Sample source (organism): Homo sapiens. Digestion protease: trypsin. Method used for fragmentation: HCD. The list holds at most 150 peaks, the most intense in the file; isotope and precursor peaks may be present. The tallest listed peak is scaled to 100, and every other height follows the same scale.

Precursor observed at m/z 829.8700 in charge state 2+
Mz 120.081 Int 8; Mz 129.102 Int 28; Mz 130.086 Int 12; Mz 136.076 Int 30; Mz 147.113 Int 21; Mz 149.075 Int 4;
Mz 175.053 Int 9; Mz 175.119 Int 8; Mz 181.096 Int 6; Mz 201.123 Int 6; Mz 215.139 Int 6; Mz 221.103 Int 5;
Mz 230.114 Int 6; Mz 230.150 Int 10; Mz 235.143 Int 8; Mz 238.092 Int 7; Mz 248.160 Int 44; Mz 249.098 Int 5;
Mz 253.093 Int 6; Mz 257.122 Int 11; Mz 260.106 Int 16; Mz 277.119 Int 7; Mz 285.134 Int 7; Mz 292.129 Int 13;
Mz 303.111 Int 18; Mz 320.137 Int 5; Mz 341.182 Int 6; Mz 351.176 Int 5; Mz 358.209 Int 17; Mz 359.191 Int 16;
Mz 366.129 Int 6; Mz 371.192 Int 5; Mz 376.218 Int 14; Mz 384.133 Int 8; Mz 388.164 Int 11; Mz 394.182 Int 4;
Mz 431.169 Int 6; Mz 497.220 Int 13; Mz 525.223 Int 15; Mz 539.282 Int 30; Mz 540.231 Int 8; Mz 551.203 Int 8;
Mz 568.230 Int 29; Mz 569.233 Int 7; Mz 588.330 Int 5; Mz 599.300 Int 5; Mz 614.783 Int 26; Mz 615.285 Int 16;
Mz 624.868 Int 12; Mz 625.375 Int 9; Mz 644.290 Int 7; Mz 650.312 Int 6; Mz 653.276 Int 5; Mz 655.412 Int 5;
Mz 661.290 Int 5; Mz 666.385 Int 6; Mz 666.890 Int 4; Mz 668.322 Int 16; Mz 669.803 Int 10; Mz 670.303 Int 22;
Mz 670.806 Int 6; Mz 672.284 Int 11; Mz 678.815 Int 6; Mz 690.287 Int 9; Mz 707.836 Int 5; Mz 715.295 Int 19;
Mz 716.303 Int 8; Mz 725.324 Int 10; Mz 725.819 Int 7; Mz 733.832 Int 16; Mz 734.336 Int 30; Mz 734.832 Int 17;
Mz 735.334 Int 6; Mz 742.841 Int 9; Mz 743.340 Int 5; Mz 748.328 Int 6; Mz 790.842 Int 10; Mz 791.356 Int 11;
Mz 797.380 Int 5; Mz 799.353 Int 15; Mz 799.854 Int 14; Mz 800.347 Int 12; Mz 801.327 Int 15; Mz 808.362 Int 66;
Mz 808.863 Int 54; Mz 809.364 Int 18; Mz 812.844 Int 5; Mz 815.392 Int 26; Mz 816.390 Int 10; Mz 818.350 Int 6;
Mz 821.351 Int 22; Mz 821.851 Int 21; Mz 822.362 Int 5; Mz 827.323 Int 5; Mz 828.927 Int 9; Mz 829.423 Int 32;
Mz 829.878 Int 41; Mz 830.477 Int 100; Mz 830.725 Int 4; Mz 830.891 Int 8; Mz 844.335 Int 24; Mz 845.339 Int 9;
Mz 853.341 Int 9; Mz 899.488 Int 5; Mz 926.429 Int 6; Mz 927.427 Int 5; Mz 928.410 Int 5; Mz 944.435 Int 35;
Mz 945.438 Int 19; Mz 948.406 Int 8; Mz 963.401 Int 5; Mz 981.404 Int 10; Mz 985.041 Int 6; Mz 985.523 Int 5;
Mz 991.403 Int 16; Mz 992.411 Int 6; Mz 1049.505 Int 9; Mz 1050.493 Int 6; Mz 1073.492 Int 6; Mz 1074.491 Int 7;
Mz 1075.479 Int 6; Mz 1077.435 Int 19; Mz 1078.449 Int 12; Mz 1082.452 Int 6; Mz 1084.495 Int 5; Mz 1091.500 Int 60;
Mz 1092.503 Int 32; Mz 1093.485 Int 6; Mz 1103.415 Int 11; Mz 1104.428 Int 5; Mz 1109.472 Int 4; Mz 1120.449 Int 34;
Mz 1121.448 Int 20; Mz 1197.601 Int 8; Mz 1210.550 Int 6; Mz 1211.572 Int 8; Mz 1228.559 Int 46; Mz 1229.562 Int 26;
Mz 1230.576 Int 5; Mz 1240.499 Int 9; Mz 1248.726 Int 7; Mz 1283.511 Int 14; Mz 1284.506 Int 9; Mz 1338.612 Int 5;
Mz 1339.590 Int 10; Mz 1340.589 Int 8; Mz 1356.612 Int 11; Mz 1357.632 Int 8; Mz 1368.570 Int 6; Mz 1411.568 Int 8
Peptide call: (+43.01)-MQQHFEFEYQTK (confidence 0.99)
PTMs: carbamylation on the N-terminus; Chemical formula: C74H103N19O23S; From protein: Asparagine synthetase [glutamine-hydrolyzing] (ASNS, P08243); Protein's organism: Homo sapiens; Measured neutral mass: 1657.725 Da; Residues whose order the peaks leave open: none
Fragment matches: 1091.500 [y8]; 1228.559 [y9]; 248.160 [y2]; 944.435 [y7]; 1120.449 [b8]; 1092.503 [y8 isotope]; 136.076 [imm. Y]; 539.282 [y4]; 568.230 [b4]; 129.102 [y1-H2O]; 1229.562 [y9 isotope]; 815.392 [y6]; 614.783 [y9^2]; 844.335 [b6]; 670.303 [y10-NH3^2]; 821.351 [p-NH3^2]; 147.113 [y1]; 821.851 [p-NH3^2 isotope]; 1121.448 [b8 isotope]; 945.438 [y7 isotope]; 715.295 [b5]; 303.111 [b2]; 358.209 [y3-H2O]; 668.322 [y5]; 615.285 [y9^2 isotope]; 991.403 [b7]; 359.191 [y3-NH3]; 733.832 [y11-H2O^2]; 1283.511 [b9]; 376.218 [y3]; 292.129 [internal YQ]; 130.086 [y1-NH3]; 1356.612 [y10]; 1103.415 [b8-NH3]; 257.122 [internal QQ]; 669.803 [y10-H2O^2]; 816.390 [y6 isotope]; 1339.590 [y10-NH3]; 230.150 [y2-H2O]; 175.053 [b1]; 1284.506 [b9 isotope]; 845.339 [b6 isotope]; 742.841 [y11^2]; 551.203 [b4-NH3]; 120.081 [imm. F]; 716.303 [b5 isotope]; 1340.589 [y10-NH3 isotope]; 540.231 [a4]; 1411.568 [b10]; 285.134 [internal HF]; 277.119 [internal FE]; 1074.491 [y8-H2O isotope]; 569.233 [b4 isotope]; 1210.550 [y9-H2O]; 670.806 [y10-NH3^2 isotope]; 992.411 [b7 isotope]; 431.169 [b3]; 926.429 [y7-H2O]; 1073.492 [y8-H2O]; 650.312 [y5-H2O]; 230.114 [internal QT]; 678.815 [y10^2]; 743.340 [y11^2 isotope]; 1104.428 [b8-NH3 isotope]; 797.380 [y6-H2O]; 927.427 [y7-H2O isotope]; 1338.612 [y10-H2O]; 394.182 [internal QQH]